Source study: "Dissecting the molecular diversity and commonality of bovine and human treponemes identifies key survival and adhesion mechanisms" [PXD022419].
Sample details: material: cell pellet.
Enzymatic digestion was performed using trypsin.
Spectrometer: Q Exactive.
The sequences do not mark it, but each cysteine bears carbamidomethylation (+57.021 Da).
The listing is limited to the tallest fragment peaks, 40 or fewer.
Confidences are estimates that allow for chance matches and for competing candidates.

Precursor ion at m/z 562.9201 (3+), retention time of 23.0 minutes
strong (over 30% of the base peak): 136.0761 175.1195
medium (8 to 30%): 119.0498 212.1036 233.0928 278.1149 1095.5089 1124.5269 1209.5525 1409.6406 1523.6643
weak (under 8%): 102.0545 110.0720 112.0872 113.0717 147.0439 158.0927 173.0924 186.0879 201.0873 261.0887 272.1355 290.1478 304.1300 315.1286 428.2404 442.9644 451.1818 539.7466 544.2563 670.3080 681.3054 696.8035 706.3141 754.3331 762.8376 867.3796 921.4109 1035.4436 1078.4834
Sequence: YNAENPNWHDRDR (confidence 0.99)
Modified residues: none; Molecular formula: C71H99N25O24; Precursor mass error: +5.3 ppm; Explained intensity: 81%; Observed mass: 1685.738 Da; Order not fixed by the main ion series: A3-E4, P6-R11
Ion assignments: immonium Y (136.08) | y1 (175.12) | y8 (1095.51) | y11 (1409.64) | y9 (1209.55) | y12 (1523.66) | b2 (278.11) | int(NP) (212.10) | y8-NH3²⁺ (539.75) | y1-NH3 (158.09) | int(AE) (201.09) | b2-NH3 (261.09) | y2-H2O (272.14) | y3-H2O (428.24) | immonium R-NH3 (112.09) | int(AE-CO) (173.09) | y5-NH3 (681.31) | immonium E (102.05) | immonium H (110.07) | int(NAE) (315.13) | y8-NH3 (1078.48) | int(NA) (186.09) | y4-NH3 (544.26) | y6-NH3 (867.38) | y2 (290.15) | y11-NH3²⁺ (696.80)